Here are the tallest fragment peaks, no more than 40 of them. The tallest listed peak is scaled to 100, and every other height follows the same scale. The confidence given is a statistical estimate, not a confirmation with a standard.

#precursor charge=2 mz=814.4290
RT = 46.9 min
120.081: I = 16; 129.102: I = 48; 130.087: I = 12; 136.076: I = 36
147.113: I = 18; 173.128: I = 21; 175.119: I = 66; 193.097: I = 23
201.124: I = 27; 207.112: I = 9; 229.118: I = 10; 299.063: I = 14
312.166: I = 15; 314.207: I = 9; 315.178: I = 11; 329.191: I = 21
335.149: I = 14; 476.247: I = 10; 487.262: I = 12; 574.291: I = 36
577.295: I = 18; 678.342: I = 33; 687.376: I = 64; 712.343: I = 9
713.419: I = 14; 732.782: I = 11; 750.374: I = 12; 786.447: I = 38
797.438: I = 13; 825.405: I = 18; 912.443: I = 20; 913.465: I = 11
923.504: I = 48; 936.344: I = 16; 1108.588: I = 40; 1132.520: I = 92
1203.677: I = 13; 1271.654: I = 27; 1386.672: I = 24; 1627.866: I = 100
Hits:
- KLDYGQHVISGTPGR	0.99
Modifications: none; Calculated monoisotopic mass: 1626.8478 Da; Error: -2.7 ppm; Bonds covered: 12 of 14; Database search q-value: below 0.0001; Source protein: RNA helicase (G4VEF4); Position in protein: 142-156; Organism: Schistosoma mansoni
Peaks accounted for: 136.076 is immonium Y, 173.128 is int. IS-CO, 175.119 is y1, 201.124 is int. IS, 229.118 is int. LD, 312.166 is y3-NH3, 329.191 is y3, 487.262 is y5, 574.291 is y6, 577.295 is b5, 687.376 is y7, 750.374 is y14(2+), 786.447 is y8, 923.504 is y9, 1108.588 is y11, 1271.654 is y12, 1386.672 is y13

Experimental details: Source organism: Schistosoma mansoni. Recorded for this sample: material: male posterior third (back end); time: adult, 45 days after mouse infection; sex: male. The digesting enzyme was trypsin.